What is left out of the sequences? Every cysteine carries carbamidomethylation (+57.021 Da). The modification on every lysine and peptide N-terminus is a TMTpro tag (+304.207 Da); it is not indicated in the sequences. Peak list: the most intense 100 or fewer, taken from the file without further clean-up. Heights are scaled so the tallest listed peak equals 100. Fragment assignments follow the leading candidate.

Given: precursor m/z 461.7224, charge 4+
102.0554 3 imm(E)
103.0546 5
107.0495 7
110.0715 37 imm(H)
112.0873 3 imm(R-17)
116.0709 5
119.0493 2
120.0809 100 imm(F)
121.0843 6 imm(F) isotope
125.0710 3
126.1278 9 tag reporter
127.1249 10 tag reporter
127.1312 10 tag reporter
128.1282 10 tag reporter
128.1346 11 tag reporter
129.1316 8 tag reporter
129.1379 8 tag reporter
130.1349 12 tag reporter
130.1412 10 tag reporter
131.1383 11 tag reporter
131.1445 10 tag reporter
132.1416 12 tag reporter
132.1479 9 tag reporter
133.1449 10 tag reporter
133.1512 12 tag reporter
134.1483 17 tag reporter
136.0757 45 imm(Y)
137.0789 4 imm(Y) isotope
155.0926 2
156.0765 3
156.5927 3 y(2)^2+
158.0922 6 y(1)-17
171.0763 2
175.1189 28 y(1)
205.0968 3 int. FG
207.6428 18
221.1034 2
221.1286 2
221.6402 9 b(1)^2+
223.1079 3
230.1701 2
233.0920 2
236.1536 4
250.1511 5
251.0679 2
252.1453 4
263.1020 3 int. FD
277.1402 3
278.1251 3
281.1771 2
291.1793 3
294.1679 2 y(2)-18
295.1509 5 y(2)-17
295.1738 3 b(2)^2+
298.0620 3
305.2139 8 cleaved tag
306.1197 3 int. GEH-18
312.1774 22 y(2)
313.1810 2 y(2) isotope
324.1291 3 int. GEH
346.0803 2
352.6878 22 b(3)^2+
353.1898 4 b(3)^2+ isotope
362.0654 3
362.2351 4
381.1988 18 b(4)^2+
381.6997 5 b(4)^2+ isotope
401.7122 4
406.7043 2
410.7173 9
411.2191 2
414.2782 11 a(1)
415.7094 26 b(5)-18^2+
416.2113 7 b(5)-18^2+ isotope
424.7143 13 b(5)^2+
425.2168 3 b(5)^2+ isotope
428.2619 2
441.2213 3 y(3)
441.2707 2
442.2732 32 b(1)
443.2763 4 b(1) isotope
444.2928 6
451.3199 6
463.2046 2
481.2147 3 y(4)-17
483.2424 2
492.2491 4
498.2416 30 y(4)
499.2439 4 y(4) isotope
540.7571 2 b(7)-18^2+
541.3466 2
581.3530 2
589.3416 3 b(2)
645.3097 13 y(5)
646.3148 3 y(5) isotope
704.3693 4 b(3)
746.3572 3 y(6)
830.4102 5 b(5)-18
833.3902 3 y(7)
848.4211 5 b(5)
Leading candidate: HFDGSYSTFGEHR, secure, 99%
Mods: only the fixed ones
Calculated mass: 1842.8610 Da
Precursor mass error: -0.3 ppm
Matched intensity: 83%
Backbone bonds with an ion: 12 of 12
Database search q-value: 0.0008
Organism: Bos taurus
Measured neutral mass: 1842.860 Da
Order taken from the database: none

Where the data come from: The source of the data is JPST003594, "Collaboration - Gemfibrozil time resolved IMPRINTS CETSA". Origin (species): Homo sapiens. Sample details: strain: PC3; fraction: 7. The enzyme used for digestion was trypsin. Mass spectrometer Q Exactive, fragmentation HCD.